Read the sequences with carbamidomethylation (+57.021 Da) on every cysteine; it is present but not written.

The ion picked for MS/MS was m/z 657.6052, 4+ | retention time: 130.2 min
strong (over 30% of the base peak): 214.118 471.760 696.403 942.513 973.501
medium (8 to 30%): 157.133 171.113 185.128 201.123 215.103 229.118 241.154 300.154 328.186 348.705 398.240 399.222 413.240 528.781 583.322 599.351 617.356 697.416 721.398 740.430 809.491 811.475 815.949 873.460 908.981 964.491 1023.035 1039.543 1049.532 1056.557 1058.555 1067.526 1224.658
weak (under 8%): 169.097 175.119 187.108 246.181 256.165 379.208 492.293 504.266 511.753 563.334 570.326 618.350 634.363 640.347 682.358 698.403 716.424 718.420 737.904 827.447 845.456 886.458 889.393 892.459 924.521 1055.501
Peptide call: VDLALAVEADGVHIGKDDLPPEVVR (high, 99%)
PTMs: none; Molecular formula: C116H191N31O38; Calculated mass: 2626.3966 Da; Error: -1.9 ppm; Cleavages seen: 17 of 24; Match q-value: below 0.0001; Species: Aquifex aeolicus; Observed mass: 2626.392 Da; Order taken from the database: V1-D2, G11-V12, H13-I14, G15-K16, P21-V24
Matched peaks:
175.119 y1
187.108 a2
215.103 b2
256.165 internal ALA
300.154 internal DLA
328.186 b3
348.705 y6++
399.222 b4
413.240 internal DLAL
599.351 y5
682.358 y19+++
696.403 y6
737.904 y13++
809.491 y7
815.949 y15++
873.460 y16++
908.981 y17++
924.521 y8
964.491 y18-H2O++
973.501 y18++
1023.035 y19++
1039.543 y9
1058.555 y20++
1224.658 y11

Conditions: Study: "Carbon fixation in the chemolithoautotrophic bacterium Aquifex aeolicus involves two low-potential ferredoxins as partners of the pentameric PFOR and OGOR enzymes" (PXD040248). The origin of the sample is Aquifex aeolicus. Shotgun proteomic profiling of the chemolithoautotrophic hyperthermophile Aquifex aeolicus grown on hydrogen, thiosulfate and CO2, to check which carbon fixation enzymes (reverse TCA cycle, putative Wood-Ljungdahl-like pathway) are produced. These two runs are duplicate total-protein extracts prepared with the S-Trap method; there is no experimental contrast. The sample: strain: VF5; material: cells; medium: SME mineral medium with thiosulfate under H2/CO2; time: late exponential phase; extract: total protein extract (5% SDS), S-Trap digestion. The sample was digested using trypsin. Setup: Q Exactive, HCD.